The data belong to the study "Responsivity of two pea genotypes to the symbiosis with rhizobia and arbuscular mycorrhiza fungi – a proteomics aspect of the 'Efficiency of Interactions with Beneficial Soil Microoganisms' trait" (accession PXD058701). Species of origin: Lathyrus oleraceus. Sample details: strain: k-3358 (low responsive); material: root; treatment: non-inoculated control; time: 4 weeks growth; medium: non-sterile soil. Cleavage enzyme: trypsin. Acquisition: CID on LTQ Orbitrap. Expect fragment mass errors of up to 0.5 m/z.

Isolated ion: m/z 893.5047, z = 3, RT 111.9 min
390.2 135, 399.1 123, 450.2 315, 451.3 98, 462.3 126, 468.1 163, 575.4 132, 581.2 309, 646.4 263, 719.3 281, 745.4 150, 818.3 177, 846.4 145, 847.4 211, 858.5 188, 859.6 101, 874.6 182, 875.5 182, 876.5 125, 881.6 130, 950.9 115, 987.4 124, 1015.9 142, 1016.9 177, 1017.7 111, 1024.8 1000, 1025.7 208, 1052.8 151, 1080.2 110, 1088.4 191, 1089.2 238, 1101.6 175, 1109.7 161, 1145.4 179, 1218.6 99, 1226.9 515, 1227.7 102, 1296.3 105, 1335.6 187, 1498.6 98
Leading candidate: ILYIKPPKNIYSFNELVALWEK 99%
Molecular formula: C131H200N28O32 | Intensity explained: 49% | Cleavages seen: 11 of 21 | From protein: Phenylcoumaran benzylic ether reductase Betv6 (KIW84_050533, A0A9D5ACK1) | Protein's organism: Pisum sativum | Precursor neutral mass: 2677.492 Da | Order taken from the database: I4-K5, P6-Y11, S12-F13, W20-K22
Explained peaks:
390.2 135 "b(3)", 399.1 123 "?", 450.2 315 "?", 451.3 98 "?", 462.3 126 "y(3)", 468.1 163 "?", 575.4 132 "y(4)", 581.2 309 "?", 646.4 263 "y(5)", 719.3 281 "?", 745.4 150 "y(6)", 818.3 177 "y(20)³⁺", 846.4 145 "b(14)²⁺", 847.4 211 "?", 858.5 188 "y(7)", 859.6 101 "y(7) isotope", 874.6 182 "?", 875.5 182 "?", 876.5 125 "?", 881.6 130 "?", 950.9 115 "?", 987.4 124 "y(8)", 1015.9 142 "?", 1016.9 177 "?", 1017.7 111 "?", 1024.8 1000 "y(17)²⁺", 1025.7 208 "?", 1052.8 151 "b(18)²⁺", 1080.2 110 "?", 1088.4 191 "?", 1089.2 238 "?", 1101.6 175 "y(9)", 1109.7 161 "?", 1145.4 179 "y(19)²⁺", 1218.6 99 "?", 1226.9 515 "y(20)²⁺", 1227.7 102 "?", 1296.3 105 "?", 1335.6 187 "y(11)", 1498.6 98 "?"